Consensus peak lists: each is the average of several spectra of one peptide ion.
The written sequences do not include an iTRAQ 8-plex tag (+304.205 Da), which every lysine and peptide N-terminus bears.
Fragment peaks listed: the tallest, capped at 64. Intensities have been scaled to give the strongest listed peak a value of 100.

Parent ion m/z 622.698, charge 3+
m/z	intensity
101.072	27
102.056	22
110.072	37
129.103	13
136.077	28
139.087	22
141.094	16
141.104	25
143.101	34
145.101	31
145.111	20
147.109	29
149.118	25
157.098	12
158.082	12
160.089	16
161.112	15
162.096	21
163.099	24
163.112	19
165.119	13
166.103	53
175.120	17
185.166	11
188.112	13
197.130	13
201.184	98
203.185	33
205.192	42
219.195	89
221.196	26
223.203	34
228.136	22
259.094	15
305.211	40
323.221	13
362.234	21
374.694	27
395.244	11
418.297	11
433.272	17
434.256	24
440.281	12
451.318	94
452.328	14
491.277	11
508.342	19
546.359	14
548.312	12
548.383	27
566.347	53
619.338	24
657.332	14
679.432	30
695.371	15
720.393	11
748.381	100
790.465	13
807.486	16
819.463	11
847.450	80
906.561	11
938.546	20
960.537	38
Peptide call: EGQEVIVQIDK
Certainty: very strong
Modified residues: only the fixed ones; Elemental formula: C68[13C]14H140N20[15N]2O26; Calculated monoisotopic mass: 1865.0720 Da; Intensity explained: 36%; Protein: Ribonuclease E (rne, P21513); Order taken from the database: none
Labelled peaks: Q immonium = 101.072, E immonium = 102.056, tag ion = 305.211, y4-H2O++ = 395.244, b1 = 434.256, y1 = 451.318, y1 M+1 = 452.328, b2 = 491.277, y2 = 566.347, b3 = 619.338, y3 = 679.432, a4 = 720.393, b4 = 748.381, y4-NH3 = 790.465, y4 = 807.486, a5 = 819.463, b5 = 847.450, y5 = 906.561, b6 = 960.537

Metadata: Organism: Escherichia coli. The fragments were produced by HCD.